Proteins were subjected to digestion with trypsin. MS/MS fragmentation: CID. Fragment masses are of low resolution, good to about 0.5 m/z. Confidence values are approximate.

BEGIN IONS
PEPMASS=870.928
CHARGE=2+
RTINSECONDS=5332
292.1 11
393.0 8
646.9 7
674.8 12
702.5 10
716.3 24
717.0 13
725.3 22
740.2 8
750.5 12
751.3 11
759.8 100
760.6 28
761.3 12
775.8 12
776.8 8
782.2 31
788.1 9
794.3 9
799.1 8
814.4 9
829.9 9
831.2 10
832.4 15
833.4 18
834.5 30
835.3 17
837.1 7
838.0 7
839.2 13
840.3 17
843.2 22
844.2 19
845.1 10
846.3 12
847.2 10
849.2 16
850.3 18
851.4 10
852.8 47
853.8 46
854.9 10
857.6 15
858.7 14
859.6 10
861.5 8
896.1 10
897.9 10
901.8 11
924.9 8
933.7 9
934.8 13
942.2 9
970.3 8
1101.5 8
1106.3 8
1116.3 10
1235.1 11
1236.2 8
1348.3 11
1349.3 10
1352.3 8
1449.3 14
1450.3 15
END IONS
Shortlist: {"EPPPAPLFEAGELTSW": "tentative"}
Peak labels: 292.1 = y2, 702.5 = b7